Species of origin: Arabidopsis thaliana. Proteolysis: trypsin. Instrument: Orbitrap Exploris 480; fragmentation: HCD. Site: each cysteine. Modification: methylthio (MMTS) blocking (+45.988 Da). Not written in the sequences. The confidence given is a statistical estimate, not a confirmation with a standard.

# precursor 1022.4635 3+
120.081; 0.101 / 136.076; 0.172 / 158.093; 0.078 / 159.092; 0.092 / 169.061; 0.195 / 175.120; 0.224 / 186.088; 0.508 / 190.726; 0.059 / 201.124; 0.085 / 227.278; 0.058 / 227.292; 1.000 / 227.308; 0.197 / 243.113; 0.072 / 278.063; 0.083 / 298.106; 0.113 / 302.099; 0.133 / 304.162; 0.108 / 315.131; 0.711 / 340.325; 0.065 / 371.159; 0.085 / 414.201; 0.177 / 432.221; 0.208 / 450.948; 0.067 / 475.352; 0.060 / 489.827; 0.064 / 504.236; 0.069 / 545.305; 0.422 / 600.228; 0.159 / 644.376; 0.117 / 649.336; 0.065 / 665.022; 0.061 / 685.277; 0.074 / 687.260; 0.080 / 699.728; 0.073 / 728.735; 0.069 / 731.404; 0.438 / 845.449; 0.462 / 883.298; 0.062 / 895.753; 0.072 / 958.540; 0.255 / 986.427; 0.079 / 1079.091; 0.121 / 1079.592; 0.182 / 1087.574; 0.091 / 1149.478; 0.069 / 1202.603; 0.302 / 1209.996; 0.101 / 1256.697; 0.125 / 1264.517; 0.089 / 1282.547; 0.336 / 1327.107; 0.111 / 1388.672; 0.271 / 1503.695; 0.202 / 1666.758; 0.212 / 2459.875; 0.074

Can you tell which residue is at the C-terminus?
Arginine (R)

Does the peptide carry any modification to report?
No, there is none to report.

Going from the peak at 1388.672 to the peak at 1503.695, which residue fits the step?
It works out to 115.023, which fits aspartate (D) (residue mass 115.027).

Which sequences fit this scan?
GQEVPASDNDSWLYDGEDELNSVLQER 0.90

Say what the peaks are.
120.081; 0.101 ? / 136.076; 0.172 imm(Y) / 158.093; 0.078 a(2) / 159.092; 0.092 imm(W) / 169.061; 0.195 b(2)-NH3 / 175.120; 0.224 y(1) / 186.088; 0.508 b(2) / 190.726; 0.059 ? / 201.124; 0.085 ? / 227.278; 0.058 ? / 227.292; 1.000 ? / 227.308; 0.197 ? / 243.113; 0.072 ? / 278.063; 0.083 ? / 298.106; 0.113 b(3)-NH3 / 302.099; 0.133 int(DGE) / 304.162; 0.108 y(2) / 315.131; 0.711 b(3) / 340.325; 0.065 ? / 371.159; 0.085 int(PASD) / 414.201; 0.177 b(4) / 432.221; 0.208 y(3) / 450.948; 0.067 ? / 475.352; 0.060 ? / 489.827; 0.064 ? / 504.236; 0.069 ? / 545.305; 0.422 y(4) / 600.228; 0.159 int(PASDND) / 644.376; 0.117 y(5) / 649.336; 0.065 ? / 665.022; 0.061 ? / 685.277; 0.074 ? / 687.260; 0.080 ? / 699.728; 0.073 ? / 728.735; 0.069 ? / 731.404; 0.438 y(6) / 845.449; 0.462 y(7) / 883.298; 0.062 ? / 895.753; 0.072 ? / 958.540; 0.255 y(8) / 986.427; 0.079 ? / 1079.091; 0.121 ? / 1079.592; 0.182 ? / 1087.574; 0.091 y(9) / 1149.478; 0.069 ? / 1202.603; 0.302 y(10) / 1209.996; 0.101 ? / 1256.697; 0.125 ? / 1264.517; 0.089 ? / 1282.547; 0.336 ? / 1327.107; 0.111 ? / 1388.672; 0.271 y(12) / 1503.695; 0.202 y(13) / 1666.758; 0.212 y(14) / 2459.875; 0.074 ?

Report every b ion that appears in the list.
b2, b3 and b4.

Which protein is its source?
Protein ecdysoneless homolog (At5g65490, Q9LSM5), residues 397 to 423; it is shared, with other genes numbering 3.